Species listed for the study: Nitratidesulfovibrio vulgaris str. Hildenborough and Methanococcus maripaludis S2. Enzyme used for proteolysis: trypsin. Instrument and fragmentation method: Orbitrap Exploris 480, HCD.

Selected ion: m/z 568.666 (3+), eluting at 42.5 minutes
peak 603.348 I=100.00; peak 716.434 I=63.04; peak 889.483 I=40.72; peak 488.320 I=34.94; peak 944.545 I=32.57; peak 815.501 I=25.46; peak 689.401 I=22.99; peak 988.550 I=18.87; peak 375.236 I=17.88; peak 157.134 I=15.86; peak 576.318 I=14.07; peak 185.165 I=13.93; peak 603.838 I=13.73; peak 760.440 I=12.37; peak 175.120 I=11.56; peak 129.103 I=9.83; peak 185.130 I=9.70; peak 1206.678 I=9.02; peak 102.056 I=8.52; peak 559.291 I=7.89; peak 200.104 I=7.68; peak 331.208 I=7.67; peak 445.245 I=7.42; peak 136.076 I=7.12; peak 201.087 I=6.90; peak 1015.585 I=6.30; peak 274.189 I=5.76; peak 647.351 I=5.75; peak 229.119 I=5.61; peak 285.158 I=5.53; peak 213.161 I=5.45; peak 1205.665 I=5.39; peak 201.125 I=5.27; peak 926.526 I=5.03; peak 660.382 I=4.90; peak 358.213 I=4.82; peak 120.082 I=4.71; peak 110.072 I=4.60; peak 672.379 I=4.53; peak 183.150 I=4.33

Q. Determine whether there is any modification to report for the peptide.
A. The answer is no.

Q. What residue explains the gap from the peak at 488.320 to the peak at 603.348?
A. The distance between the peaks is 115.028, which fits the residue mass of aspartate (D), 115.027.

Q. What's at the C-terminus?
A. The residue is arginine (R).

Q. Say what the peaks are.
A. 603.348 [y5+]; 716.434 [y6+]; 889.483 [b8+]; 488.320 [y4+]; 944.545 [y8+]; 815.501 [y7+]; 689.401 [b6+]; 988.550 [b9+]; 375.236 [y3+]; 157.134 [int IA-CO]; 576.318 [b5+]; 185.165 [int VL-CO]; 760.440 [b7+]; 175.120 [y1+]; 185.130 [int IA]; 102.056 [immonium E]; 559.291 [b5-NH3+]; 445.245 [b8++]; 136.076 [immonium Y]; 201.087 [int AE]; 1015.585 [y9+]; 274.189 [y2+]; 229.119 [int EV]; 285.158 [int GLN]; 213.161 [int VL]; 201.125 [int TV]; 926.526 [y8-H2O+]; 358.213 [y3-NH3+]; 672.379 [b6-NH3+]

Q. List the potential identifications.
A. YKGLNIAEVLDLTVR [near certain]